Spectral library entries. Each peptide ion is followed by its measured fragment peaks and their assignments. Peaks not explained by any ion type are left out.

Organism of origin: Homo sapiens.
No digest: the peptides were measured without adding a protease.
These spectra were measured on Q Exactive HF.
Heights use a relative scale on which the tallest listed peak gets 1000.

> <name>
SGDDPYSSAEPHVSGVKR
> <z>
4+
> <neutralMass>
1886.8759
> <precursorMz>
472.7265
|mz|rel. int.|assignment|
|---|---|---|
|136.076|538|imm Y|
|145.061|70|b(2)|
|147.077|21|int(SS-CO)|
|157.061|41|int(SS-H2O)|
|175.072|23|int(SS)|
|175.119|67|y(1)|
|201.087|27|int(AE)|
|203.066|33|int(DD-CO)|
|231.061|89|int(DD)|
|233.129|46|int(PY-CO)|
|235.120|73|int(PH)|
|260.089|57|b(3)|
|261.124|27|int(PY)|
|357.105|44|b(4)-H2O|
|375.115|127|b(4)|
|375.151|27|int(SSAE)|
|454.156|42|b(5)-H2O|
|459.303|33|y(4)|
|504.782|28|y(9)^2+|
|546.337|155|y(5)|
|635.231|88|b(6)|
|645.405|173|y(6)|
|699.860|32|y(13)-H2O^2+|
|782.462|227|y(7)|
|879.515|1000|y(8)|
|990.547|111|y(9)-H2O|
|1079.596|114|y(10)|
|1166.631|292|y(11)|
|1235.646|56|y(12)-H2O|
|1253.659|597|y(12)|
|1416.724|60|y(13)|
|1495.765|147|y(14)-H2O|
|1513.779|69|y(14)|
END
Est. probability: 99%

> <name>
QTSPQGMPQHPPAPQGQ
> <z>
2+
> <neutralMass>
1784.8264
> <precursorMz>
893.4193
|mz|rel. int.|assignment|
|---|---|---|
|147.077|51|y(1)|
|226.119|116|int(PQ)|
|229.099|35|int(MP)|
|230.114|132|b(2)|
|283.140|37|int(PQG)|
|429.209|272|y(4)|
|582.252|288|b(6)-NH3|
|597.299|72|y(6)|
|694.353|534|y(7)|
|730.323|71|b(7)|
|831.408|103|y(8)|
|1056.523|1000|y(10)|
|1074.473|162|b(10)-H2O|
|1187.577|61|y(11)|
|1244.581|199|y(12)|
|1469.693|603|y(14)|
END
Est. probability: 99%

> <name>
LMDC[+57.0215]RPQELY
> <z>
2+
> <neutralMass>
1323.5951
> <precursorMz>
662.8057
|mz|rel. int.|assignment|
|---|---|---|
|101.071|62|imm Q|
|136.076|674|imm Y|
|182.081|370|y(1)|
|217.137|485|a(2)|
|245.131|83|b(2)|
|295.165|133|y(2)|
|676.288|139|b(5)|
|901.394|97|b(7)|
|965.450|364|y(7)|
|1002.446|109|a(8)|
|1030.445|1000|b(8)|
|1080.478|975|y(8)|
|1115.530|236|a(9)|
|1143.523|111|b(9)|
|1211.504|122|y(9)|
END
Est. probability: 99%

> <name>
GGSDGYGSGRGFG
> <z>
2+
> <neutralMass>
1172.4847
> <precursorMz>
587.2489
|mz|rel. int.|assignment|
|---|---|---|
|87.056|27|a(2)|
|115.051|45|b(2)|
|120.081|42|imm F|
|136.076|199|imm Y|
|145.061|32|int(GS)|
|184.072|40|b(3)-H2O|
|202.082|73|b(3)|
|205.097|27|y(2)-H2O|
|242.077|45|int(GSD-H2O)|
|260.088|41|int(GSD)|
|299.098|108|b(4)-H2O|
|317.109|43|b(4)|
|356.120|29|b(5)-H2O|
|493.253|87|y(5)|
|519.184|74|b(6)-H2O|
|537.192|44|b(6)|
|580.284|149|y(6)|
|637.305|1000|y(7)|
|800.368|299|y(8)|
|857.388|499|y(9)|
|972.419|123|y(10)|
END
Est. probability: 99%